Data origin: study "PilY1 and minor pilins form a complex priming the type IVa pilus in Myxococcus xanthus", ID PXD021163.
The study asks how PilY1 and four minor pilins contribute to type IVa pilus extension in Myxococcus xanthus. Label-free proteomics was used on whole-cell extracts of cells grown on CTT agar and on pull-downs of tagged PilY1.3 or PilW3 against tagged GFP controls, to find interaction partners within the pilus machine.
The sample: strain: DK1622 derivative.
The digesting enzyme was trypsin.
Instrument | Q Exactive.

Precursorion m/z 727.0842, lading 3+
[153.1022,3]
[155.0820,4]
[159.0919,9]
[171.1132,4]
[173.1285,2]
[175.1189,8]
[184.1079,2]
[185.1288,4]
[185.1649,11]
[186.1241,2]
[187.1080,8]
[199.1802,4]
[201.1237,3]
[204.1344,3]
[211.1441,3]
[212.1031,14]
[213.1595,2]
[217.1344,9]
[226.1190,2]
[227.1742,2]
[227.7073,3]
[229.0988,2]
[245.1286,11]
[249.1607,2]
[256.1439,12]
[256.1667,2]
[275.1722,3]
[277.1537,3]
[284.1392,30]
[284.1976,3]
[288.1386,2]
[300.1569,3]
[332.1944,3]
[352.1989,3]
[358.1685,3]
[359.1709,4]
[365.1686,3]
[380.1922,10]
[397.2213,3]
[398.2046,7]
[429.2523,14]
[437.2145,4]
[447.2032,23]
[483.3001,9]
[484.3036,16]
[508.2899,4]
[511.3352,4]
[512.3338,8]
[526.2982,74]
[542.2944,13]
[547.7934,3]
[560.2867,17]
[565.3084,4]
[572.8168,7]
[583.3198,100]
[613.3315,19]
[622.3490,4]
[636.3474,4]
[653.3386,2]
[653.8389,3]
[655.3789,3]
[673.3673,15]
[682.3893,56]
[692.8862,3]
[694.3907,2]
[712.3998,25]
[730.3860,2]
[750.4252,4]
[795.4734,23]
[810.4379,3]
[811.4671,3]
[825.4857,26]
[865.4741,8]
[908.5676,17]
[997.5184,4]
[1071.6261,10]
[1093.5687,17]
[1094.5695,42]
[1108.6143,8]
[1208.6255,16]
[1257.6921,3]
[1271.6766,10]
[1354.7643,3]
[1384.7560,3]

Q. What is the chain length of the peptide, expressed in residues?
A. It contains 22 residues.

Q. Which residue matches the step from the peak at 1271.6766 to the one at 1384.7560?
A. They sit 113.0794 apart, and that matches leucine or isoleucine (L/I) (residue mass 113.0841).

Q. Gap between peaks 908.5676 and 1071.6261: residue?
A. They sit 163.0585 apart, and that matches tyrosine (Y) (residue mass 163.0633).

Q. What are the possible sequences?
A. GGKDALAVLPWYLIVGPPGAGK, probability 99%

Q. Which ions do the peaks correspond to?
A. 204.1344 y2, 275.1722 y3, 332.1944 y4, 429.2523 y5, 526.2982 y6, 583.3198 y7, 682.3893 y8, 795.4734 y9, 908.5676 y10, 1071.6261 y11, 1257.6921 y12, 1354.7643 y13, 358.1685 b4, 542.2944 b6, 613.3315 b7, 712.3998 b8, 825.4857 b9, 1108.6143 b11, 1271.6766 b12, 636.3474 b12 2+, 1384.7560 b13, 692.8862 b13 2+, 186.1241 y2-H2O, 187.1080 y2-NH3, 226.1190 b3-NH3, 694.3907 b8-H2O, 155.0820 int GP, 171.1132 int AV, 185.1288 int AL, 185.1649 int VL-CO, 199.1802 int LI-CO, 211.1441 int LP, 213.1595 int VL, 227.1742 int LI, 249.1607 int YL-CO, 256.1439 int PW-CO, 256.1667 int ALA, 277.1537 int YL, 284.1392 int PW, 284.1976 int LAV, 300.1569 int DAL, 380.1922 int PPGAG, 397.2213 int LPW, 447.2032 int PWY, 560.2867 int LPWY, 673.3673 int PWYLI, 159.0919 imm(W)

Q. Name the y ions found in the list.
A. y2, y3, y4, y5, y6, y7, y8, y9, y10, y11, y12 and y13.